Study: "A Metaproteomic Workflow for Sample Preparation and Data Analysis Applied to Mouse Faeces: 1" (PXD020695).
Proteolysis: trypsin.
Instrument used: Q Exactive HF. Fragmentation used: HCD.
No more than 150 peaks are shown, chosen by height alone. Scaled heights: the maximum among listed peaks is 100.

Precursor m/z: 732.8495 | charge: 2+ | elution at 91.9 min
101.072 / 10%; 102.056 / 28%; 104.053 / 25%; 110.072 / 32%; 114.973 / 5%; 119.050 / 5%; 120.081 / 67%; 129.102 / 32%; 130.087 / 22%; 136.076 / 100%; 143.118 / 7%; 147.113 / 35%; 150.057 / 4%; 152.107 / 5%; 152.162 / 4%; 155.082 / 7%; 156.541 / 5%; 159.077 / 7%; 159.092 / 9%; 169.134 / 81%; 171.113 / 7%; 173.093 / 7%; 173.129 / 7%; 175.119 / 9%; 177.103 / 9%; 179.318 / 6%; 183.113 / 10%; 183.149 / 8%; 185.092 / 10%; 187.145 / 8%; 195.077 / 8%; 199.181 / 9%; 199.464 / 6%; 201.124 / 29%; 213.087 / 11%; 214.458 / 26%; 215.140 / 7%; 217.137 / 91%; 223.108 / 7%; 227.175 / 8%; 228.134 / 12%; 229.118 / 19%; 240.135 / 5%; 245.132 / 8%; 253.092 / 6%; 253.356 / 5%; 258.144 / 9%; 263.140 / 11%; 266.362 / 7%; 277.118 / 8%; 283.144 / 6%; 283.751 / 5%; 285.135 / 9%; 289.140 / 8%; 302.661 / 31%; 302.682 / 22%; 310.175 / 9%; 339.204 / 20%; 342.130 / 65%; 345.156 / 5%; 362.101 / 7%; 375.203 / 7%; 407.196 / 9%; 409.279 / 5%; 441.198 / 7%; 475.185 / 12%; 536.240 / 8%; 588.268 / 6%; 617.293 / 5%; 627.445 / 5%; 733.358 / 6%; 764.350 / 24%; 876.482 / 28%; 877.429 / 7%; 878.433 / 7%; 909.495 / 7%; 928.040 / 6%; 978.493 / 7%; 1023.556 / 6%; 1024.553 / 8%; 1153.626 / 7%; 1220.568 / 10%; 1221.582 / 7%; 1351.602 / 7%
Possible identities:
* LMDDIIDLEMEK, probable, 90%
Modified residues: none; Share of listed intensity explained: 28%; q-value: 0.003; Measured neutral mass: 1463.684 Da
Assigned peaks:
imm. E: 102.056
imm. M: 104.053
y1-H2O: 129.102
y1-NH3: 130.087
y1: 147.113
a2: 217.137
b2: 245.132
y2-H2O: 258.144
int MDD: 362.101
y3: 407.196
b4: 475.185
y4: 536.240
b5: 588.268
y6: 764.350
y7: 877.429
y7 isotope: 878.433
y10: 1220.568
y11: 1351.602